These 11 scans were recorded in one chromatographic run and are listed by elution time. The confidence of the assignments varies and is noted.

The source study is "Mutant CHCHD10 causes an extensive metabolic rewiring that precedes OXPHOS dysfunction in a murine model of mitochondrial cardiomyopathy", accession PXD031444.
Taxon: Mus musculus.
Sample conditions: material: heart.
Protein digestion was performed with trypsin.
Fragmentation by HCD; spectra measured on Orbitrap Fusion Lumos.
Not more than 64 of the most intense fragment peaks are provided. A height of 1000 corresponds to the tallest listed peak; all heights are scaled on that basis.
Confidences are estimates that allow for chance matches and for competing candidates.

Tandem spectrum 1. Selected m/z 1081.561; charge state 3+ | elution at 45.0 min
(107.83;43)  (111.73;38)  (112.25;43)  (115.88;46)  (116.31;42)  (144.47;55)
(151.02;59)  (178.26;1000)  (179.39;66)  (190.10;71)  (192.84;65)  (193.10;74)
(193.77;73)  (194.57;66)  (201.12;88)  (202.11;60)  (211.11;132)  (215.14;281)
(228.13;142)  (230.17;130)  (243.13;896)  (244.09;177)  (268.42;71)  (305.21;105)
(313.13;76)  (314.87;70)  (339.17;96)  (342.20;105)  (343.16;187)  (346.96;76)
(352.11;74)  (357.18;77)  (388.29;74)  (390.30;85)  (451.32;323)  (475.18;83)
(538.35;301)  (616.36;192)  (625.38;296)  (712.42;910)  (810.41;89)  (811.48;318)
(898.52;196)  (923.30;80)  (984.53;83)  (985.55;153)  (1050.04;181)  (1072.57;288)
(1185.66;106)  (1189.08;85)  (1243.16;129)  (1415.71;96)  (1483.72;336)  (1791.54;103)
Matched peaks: 201.12 -> int. LS | 215.14 -> a2 | 228.13 -> int. VQ | 243.13 -> b2 | 244.09 -> int. QD | 305.21 -> tag ion | 339.17 -> int. EVQ-H2O | 342.20 -> b3 | 343.16 -> int. VQD | 357.18 -> int. EVQ | 451.32 -> y1 | 538.35 -> y2 | 625.38 -> y3 | 712.42 -> y4 | 811.48 -> y5 | 898.52 -> y6 | 985.55 -> y7 | 1072.57 -> y8 | 1185.66 -> y9 | 1415.71 -> b14
Best hit: IEVQDSSGGTTALRPSASTQALSSSVSSSK(+304.21) (prob. 90%)
Mods: a TMTpro tag on K30
Share of listed intensity explained: 57%
Bonds covered: 12 of 29
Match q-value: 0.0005
Organism: Mus musculus
Order not shown by the fragments: I1-E2, Q4-R14, P15-A21

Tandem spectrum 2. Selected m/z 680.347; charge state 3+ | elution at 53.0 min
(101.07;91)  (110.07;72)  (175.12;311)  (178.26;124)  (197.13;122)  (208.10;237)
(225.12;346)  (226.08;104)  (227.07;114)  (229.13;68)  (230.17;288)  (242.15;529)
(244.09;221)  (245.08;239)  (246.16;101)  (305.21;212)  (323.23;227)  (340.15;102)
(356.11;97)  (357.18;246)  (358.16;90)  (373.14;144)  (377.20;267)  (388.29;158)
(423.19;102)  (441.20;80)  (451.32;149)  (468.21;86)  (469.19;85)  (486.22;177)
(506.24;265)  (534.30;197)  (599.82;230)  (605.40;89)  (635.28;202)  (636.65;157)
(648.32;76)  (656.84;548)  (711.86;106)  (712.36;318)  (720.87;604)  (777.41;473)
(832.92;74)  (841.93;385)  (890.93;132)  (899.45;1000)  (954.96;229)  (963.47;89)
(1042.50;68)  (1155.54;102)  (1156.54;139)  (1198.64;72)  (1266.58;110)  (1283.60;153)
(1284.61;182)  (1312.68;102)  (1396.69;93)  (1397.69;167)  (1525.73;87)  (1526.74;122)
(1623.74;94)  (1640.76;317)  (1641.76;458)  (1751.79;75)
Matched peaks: 101.07 -> Imm-Q | 175.12 -> y1 | 225.12 -> b2-NH3 | 227.07 -> int. DE-H2O | 229.13 -> y2-NH3 | 242.15 -> b2 | 244.09 -> int. QD | 245.08 -> int. DE | 246.16 -> y2 | 305.21 -> tag ion | 340.15 -> b3-NH3 | 357.18 -> b3 | 358.16 -> int. DEI | 373.14 -> int. QDE | 377.20 -> y3 | 468.21 -> b4-H2O | 469.19 -> b4-NH3 | 486.22 -> b4 | 506.24 -> y4 | 534.30 -> y6(2+) | 599.82 -> y7(2+) | 635.28 -> y5 | 648.32 -> y8-NH3(2+) | 656.84 -> y8(2+) | 711.86 -> y9-H2O(2+) | 712.36 -> y9-NH3(2+) | 720.87 -> y9(2+) | 777.41 -> y10(2+) | 832.92 -> y11-H2O(2+) | 841.93 -> y11(2+) | 890.93 -> y12-NH3(2+) | 899.45 -> y12(2+) | 954.96 -> y13-NH3(2+) | 963.47 -> y13(2+) | 1198.64 -> y7 | 1312.68 -> y8
Best hit: LQDEIQNMK(+304.21)EEMAR (prob. 99%)
Mods: a TMTpro tag on K9
Share of listed intensity explained: 67%
Bonds covered: 13 of 13
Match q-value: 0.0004
Organism: Mus musculus
Order not shown by the fragments: none

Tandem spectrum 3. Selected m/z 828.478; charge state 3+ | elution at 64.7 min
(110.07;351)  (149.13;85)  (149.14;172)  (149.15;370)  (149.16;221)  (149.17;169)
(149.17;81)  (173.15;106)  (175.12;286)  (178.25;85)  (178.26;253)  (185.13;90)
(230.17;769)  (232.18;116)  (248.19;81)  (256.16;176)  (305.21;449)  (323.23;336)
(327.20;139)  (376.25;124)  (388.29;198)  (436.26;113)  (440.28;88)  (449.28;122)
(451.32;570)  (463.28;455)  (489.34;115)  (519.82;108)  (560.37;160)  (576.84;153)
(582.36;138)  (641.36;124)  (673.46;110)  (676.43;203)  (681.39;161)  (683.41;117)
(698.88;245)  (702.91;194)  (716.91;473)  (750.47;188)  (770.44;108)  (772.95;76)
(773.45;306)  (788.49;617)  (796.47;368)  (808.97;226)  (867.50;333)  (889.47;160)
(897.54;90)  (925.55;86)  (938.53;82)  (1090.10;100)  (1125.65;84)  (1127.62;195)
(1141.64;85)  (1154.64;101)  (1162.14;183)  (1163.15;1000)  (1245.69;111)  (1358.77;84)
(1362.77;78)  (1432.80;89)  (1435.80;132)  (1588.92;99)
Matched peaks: no assignments
Best hit: unknown

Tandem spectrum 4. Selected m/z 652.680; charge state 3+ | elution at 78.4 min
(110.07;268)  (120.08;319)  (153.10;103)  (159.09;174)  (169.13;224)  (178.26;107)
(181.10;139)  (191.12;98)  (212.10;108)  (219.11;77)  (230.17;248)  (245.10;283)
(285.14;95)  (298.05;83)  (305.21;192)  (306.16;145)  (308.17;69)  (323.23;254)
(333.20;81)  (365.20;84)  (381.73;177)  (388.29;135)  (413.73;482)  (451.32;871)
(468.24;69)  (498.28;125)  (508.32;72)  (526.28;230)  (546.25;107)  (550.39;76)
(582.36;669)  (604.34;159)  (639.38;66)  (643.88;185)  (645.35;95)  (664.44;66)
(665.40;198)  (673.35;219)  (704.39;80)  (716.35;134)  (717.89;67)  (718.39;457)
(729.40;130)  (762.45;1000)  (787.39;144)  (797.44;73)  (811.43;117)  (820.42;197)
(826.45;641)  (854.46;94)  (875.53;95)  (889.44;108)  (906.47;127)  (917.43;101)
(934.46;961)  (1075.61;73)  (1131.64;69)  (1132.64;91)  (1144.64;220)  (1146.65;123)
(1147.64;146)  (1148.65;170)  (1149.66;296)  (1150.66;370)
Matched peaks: 110.07 -> Imm-H | 120.08 -> Imm-F | 191.12 -> a2 | 212.10 -> int. NP | 219.11 -> b2 | 245.10 -> int. PM(+15.99) | 285.14 -> int. HF | 305.21 -> tag ion | 308.17 -> int. GLH | 333.20 -> y3-CH4SO(2+) | 365.20 -> y3(2+) | 381.73 -> y4-CH4SO(2+) | 413.73 -> y4(2+) | 451.32 -> y1 | 498.28 -> a5 | 526.28 -> b5 | 546.25 -> int. HFFN | 582.36 -> y2 | 645.35 -> a6 | 665.40 -> y3-CH4SO | 673.35 -> b6 | 729.40 -> y3 | 762.45 -> y4-CH4SO | 820.42 -> b7 | 826.45 -> y4 | 906.47 -> a8 | 917.43 -> b8-NH3 | 934.46 -> b8
Best hit: FAGLHFFNPVPM(+15.99)MK(+304.21) (prob. 95%)
Mods: oxidation on M12 and a TMTpro tag on K14
Share of listed intensity explained: 60%
Bonds covered: 9 of 13
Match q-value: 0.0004
Organism: Mus musculus
Order not shown by the fragments: F1-A2, G3-H5, P9-V10

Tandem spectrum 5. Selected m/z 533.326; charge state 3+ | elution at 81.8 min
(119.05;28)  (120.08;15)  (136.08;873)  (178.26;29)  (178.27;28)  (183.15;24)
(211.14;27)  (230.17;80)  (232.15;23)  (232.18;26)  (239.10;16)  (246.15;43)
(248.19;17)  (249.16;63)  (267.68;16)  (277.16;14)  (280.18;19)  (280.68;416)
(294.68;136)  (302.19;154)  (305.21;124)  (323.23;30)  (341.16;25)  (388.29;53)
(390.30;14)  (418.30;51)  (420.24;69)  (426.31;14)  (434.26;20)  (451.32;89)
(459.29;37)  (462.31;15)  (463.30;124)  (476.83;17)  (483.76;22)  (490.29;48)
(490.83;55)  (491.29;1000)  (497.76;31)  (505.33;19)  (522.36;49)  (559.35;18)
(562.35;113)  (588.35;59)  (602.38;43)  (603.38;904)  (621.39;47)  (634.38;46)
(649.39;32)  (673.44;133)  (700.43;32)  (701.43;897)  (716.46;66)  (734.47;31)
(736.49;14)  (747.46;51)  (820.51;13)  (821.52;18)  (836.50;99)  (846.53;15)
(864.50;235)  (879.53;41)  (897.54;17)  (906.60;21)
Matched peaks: 136.08 -> Imm-Y | 183.15 -> int. PL-CO | 211.14 -> int. PL | 249.16 -> int. LY-CO | 267.68 -> y2(2+) | 277.16 -> int. LY | 302.19 -> y3-H2O(2+) | 305.21 -> tag ion | 451.32 -> y1 | 463.30 -> a1 | 491.29 -> b1 | 588.35 -> b2 | 603.38 -> y3-H2O | 621.39 -> y3 | 673.44 -> a3 | 701.43 -> b3 | 716.46 -> y4-H2O | 734.47 -> y4 | 836.50 -> a4 | 864.50 -> b4 | 879.53 -> y5-H2O | 897.54 -> y5
Best hit: (+304.21)-WPLYLST(-18.01)K(+304.21) (prob. 75%); or (+304.21)-WPLYLS(-18.01)TK(+304.21) (prob. 15%)
Localization is not certain.

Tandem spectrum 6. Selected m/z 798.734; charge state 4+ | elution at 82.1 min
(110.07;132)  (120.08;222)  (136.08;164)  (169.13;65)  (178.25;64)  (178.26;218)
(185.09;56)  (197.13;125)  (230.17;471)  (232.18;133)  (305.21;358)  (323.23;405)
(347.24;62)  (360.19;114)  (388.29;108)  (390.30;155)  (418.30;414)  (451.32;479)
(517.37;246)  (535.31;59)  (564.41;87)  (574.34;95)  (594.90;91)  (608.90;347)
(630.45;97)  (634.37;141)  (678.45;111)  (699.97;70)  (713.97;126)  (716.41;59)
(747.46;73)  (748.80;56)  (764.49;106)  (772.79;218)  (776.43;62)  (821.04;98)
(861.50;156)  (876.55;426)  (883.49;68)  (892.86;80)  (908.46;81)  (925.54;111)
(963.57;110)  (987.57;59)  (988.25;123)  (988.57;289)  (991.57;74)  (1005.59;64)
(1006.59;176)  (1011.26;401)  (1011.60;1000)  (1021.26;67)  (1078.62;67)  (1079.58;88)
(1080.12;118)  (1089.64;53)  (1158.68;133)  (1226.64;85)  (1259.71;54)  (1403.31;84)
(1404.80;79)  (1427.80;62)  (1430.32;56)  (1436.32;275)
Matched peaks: 120.08 -> Imm-F | 305.21 -> tag ion | 390.30 -> a1 | 418.30 -> b1 | 451.32 -> y1 | 517.37 -> b2 | 564.41 -> y2 | 574.34 -> y7(2+) | 608.90 -> b6(2+) | 630.45 -> b3 | 678.45 -> y3 | 713.97 -> b8(2+) | 764.49 -> b9(2+) | 772.79 -> b15(3+) | 776.43 -> y10(2+) | 821.04 -> b10(2+) | 876.55 -> y5 | 883.49 -> y12(2+) | 925.54 -> y19(3+) | 988.57 -> y14(2+) | 991.57 -> y6 | 1158.68 -> b15(2+)
Best hit: (+304.21)-LVIN(-17.03)GK(+304.21)PITIFQERDPTNIK(+304.21) (prob. 75%)

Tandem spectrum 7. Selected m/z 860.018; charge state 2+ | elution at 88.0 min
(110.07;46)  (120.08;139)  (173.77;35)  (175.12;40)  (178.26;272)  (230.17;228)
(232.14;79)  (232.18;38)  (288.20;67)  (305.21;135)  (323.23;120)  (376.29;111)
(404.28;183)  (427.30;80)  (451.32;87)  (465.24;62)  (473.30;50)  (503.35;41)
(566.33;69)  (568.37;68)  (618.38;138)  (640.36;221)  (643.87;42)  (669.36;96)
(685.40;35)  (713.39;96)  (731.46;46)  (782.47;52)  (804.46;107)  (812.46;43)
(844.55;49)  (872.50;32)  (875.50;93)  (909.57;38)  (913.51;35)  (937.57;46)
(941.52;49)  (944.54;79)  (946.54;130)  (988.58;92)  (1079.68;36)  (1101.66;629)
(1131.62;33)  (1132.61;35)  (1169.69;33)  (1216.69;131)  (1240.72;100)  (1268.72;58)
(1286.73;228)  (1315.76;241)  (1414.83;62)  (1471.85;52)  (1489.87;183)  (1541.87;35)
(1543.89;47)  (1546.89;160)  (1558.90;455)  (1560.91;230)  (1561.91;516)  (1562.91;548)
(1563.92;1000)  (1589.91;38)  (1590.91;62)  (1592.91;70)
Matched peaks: no assignments
Best hit: none found

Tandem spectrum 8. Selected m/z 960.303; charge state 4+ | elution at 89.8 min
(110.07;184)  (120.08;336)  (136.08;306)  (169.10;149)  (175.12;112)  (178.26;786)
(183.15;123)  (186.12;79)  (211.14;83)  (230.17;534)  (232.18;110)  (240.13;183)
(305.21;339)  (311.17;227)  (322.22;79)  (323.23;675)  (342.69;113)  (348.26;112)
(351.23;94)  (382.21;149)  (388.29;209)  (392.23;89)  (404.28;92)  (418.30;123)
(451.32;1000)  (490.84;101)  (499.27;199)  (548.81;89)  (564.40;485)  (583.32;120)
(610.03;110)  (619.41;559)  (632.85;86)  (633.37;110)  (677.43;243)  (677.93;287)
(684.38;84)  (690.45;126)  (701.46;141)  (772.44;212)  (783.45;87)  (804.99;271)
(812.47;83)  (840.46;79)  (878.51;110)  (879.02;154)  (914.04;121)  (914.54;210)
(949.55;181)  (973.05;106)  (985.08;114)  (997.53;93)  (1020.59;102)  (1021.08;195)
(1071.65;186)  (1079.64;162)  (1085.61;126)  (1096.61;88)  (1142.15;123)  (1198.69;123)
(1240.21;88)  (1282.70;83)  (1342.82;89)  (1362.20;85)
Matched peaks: 120.08 -> Imm-F | 240.13 -> int. AAP | 305.21 -> tag ion | 311.17 -> int. AAAP | 382.21 -> int. PAAAA | 404.28 -> b1 | 451.32 -> y1 | 619.41 -> y3 | 677.43 -> b7(2+) | 690.45 -> y4 | 804.99 -> b10(2+) | 878.51 -> b11(2+) | 879.02 -> b11(2+) 13C | 914.04 -> b12(2+) | 914.54 -> b12(2+) 13C | 949.55 -> b13(2+) | 985.08 -> b14(2+) | 1020.59 -> b15(2+) | 1071.65 -> y9
Best hit: (+304.21)-VK(+304.21)AFLADPSAFAAAAPAAAATTAAPAAAAAPAK(+304.21) isolated at M+2 (prob. 90%)
Mods: a TMTpro tag on the N-terminus, a TMTpro tag on K2 and a TMTpro tag on K33
Share of listed intensity explained: 38%
Bonds covered: 12 of 32
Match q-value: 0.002
Organism: Mus musculus
Order not shown by the fragments: K2-D7, P8-A10, P16-A24, P25-A29, P31-A32

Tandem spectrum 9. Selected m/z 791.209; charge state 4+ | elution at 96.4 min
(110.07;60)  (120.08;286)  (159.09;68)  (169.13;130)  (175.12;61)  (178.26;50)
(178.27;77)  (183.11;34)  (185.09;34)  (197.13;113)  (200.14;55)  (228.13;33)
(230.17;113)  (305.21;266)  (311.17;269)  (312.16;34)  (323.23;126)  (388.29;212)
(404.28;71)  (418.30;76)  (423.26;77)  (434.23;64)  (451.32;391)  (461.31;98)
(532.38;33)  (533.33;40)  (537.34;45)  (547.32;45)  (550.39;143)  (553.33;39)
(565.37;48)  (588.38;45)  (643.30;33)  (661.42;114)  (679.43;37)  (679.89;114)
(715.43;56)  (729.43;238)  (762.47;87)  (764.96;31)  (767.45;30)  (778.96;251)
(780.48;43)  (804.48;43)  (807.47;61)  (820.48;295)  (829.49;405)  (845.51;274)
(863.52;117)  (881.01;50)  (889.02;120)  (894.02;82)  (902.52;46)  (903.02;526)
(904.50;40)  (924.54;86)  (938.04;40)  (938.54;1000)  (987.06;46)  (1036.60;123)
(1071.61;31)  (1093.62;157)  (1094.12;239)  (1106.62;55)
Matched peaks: no assignments
Best hit: none found

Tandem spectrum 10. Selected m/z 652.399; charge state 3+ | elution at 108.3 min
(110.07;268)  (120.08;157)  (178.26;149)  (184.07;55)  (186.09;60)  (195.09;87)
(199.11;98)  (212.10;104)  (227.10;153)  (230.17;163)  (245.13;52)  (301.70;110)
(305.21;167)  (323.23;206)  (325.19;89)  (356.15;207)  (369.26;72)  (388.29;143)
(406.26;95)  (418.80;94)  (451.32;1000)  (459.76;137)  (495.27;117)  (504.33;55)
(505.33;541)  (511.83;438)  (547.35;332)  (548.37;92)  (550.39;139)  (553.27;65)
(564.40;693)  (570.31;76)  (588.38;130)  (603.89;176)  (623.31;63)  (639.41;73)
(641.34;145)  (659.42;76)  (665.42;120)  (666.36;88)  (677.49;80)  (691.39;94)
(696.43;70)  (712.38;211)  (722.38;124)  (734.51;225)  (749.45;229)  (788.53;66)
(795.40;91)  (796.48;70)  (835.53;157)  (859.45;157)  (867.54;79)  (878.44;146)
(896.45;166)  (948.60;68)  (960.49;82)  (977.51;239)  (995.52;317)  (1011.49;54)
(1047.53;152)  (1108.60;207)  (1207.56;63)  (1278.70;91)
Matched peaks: 110.07 -> Imm-H | 305.21 -> tag ion | 451.32 -> y1 | 553.27 -> b6 | 564.40 -> y2 | 666.36 -> b7 | 677.49 -> y3 | 734.51 -> y4 | 795.40 -> b8 | 878.44 -> b9-H2O | 896.45 -> b9 | 977.51 -> b10-H2O | 995.52 -> b10 | 1108.60 -> b11 | 1278.70 -> b13
Best hit: SALSGHLETVILGLLK(+304.21) (prob. 99%)
Mods: a TMTpro tag on K16
Share of listed intensity explained: 37%
Bonds covered: 10 of 15
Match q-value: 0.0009
Organism: Mus musculus
Order not shown by the fragments: S1-H6

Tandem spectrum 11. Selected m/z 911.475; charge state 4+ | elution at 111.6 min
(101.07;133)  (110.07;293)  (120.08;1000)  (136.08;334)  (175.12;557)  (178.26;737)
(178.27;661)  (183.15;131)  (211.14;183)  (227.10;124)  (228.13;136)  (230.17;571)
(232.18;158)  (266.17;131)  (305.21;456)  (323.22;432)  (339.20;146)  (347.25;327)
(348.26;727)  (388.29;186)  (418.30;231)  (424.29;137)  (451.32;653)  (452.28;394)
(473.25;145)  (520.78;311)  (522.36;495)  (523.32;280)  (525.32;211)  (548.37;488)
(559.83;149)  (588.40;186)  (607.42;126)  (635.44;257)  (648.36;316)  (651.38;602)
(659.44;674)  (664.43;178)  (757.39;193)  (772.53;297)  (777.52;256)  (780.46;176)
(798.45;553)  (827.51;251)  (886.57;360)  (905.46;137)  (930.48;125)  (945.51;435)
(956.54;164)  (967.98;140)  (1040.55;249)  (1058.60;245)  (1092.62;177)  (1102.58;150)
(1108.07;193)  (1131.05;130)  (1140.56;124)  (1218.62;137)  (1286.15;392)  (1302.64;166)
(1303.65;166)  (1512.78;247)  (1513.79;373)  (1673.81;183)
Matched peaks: 101.07 -> Imm-Q | 110.07 -> Imm-H | 120.08 -> Imm-F | 136.08 -> Imm-Y | 305.21 -> tag ion | 418.30 -> b1 | 451.32 -> y1 | 522.36 -> y2 | 588.40 -> b3 | 635.44 -> y3 | 659.44 -> b4 | 772.53 -> b5 | 886.57 -> b6 | 967.98 -> y14(2+) | 1131.05 -> y16(2+)
Best hit: (+304.21)-LGLALNYSVFYYEIQNAPEQAC(+57.02)HLAK(+304.21) plus a sodium ion in place of a proton (+21.982 Da), site not determined (prob. 40%)